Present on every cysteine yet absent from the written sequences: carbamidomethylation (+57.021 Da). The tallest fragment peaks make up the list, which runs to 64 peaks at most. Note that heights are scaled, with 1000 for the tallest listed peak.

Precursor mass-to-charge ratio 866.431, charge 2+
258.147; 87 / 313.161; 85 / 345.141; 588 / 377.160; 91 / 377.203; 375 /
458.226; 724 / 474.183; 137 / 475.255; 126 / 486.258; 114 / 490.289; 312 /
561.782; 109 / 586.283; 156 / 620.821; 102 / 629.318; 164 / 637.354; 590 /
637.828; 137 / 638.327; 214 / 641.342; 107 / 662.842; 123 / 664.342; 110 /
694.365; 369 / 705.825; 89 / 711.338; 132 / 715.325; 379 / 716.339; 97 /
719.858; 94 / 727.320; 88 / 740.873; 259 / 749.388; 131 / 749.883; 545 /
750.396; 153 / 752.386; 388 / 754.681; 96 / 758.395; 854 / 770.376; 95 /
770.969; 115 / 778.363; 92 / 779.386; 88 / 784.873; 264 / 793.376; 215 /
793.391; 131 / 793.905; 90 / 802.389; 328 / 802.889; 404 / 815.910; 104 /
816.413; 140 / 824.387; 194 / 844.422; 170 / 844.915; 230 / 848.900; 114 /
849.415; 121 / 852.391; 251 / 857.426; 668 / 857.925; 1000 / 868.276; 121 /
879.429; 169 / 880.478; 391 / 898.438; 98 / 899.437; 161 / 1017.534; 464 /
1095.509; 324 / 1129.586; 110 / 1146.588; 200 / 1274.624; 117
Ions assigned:
258.147: y2-H2O
345.141: b3
377.203: y3
458.226: b4
490.289: y4
586.283: b5
629.318: y10-NH3++
637.354: y5
637.828: y10++
638.327: y10++ iso1
694.365: y11++
715.325: b6
719.858: b12-H2O++
749.388: y12-H2O++
749.883: y12-NH3++
752.386: y6
758.395: y12++
784.873: b13-NH3++
793.376: b13++
815.910: y13++
816.413: y13++ iso1
824.387: a7
852.391: b7
857.426: prec-H2O++
857.925: prec-NH3++
880.478: y7
1017.534: y8
1095.509: b9
1146.588: y9
1274.624: y10
Likeliest peptide: TDQIQEHKDFLTEK (prob. 99%)
Mods: none; Calculated mass: 1730.8475 Da; Cleavages seen: 12 of 13; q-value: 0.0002; Measured neutral mass: 1730.847 Da

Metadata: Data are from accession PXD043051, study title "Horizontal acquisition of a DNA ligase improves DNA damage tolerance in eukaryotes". Taxon: Adineta vaga. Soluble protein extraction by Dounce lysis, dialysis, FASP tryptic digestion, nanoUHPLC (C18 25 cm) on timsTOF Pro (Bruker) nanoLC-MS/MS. Recorded for this sample: material: whole animal soluble protein extract. Proteolysis: trypsin. What were the spectra measured on? timsTOF Pro.